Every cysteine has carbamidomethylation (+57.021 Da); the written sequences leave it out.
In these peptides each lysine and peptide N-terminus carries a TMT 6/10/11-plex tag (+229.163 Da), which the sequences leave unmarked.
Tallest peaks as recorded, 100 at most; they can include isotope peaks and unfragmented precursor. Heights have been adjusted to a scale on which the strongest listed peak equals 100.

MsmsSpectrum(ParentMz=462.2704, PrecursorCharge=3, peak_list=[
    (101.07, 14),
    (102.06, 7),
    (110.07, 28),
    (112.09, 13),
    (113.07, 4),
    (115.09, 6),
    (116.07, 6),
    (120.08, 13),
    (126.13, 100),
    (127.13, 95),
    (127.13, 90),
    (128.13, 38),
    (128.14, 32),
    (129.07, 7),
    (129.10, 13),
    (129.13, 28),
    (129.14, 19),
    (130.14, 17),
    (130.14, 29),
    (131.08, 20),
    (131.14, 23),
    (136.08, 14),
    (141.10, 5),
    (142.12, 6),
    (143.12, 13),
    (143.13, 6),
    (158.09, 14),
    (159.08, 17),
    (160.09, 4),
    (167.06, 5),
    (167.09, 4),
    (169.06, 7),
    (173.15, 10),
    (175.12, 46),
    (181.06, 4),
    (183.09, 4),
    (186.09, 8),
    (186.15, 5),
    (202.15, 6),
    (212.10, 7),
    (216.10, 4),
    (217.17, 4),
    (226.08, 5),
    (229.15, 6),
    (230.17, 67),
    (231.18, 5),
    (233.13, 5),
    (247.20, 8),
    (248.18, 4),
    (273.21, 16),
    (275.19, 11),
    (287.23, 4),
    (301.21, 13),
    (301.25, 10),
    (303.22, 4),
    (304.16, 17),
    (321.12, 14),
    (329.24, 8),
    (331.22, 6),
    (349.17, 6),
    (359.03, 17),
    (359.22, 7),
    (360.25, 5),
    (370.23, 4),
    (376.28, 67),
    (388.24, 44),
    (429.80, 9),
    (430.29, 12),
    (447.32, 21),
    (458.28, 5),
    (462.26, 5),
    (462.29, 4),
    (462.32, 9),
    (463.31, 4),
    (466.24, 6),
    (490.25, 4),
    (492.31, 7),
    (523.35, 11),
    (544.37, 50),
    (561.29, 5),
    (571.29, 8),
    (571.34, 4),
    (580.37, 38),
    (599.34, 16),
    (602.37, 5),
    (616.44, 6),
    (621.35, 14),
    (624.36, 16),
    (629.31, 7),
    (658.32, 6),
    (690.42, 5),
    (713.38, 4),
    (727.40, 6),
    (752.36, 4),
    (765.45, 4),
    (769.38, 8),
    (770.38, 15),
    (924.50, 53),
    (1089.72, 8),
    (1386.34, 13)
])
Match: ASPNQNPAK - 0.99
PTMs: only the fixed ones | Bond coverage: 7 of 8 | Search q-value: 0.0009 | Source protein: Uncharacterized protein (H16_A1359, Q0KBX4) | Taxon: Cupriavidus necator | Precursor neutral mass: 1383.789 Da | Residues the ladder does not order: P3-N4
What each peak is: 101.07 -> immonium Q | 126.13 -> reporter | 127.13 -> reporter | 127.13 -> reporter | 128.13 -> reporter | 128.14 -> reporter | 129.13 -> reporter | 129.14 -> reporter | 130.14 -> reporter | 130.14 -> reporter | 131.14 -> reporter | 230.17 -> tag ion | 231.18 -> tag ion isotope | 273.21 -> a1 | 301.21 -> b1 | 360.25 -> a2 | 370.23 -> b2-H2O | 376.28 -> y1 | 388.24 -> b2 | 430.29 -> y2-NH3 | 447.32 -> y2 | 544.37 -> y3 | 571.34 -> a4 | 599.34 -> b4 | 727.40 -> b5

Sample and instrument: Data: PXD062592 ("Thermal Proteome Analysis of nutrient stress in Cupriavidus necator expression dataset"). The analysed material came from Cupriavidus necator H16. Sample details: strain: H16; material: cells. The protein sample was treated with trypsin for digestion. Acquisition instrument: Q Exactive. Where isotope peaks gave a fragment's charge, it was converted to its singly charged m/z.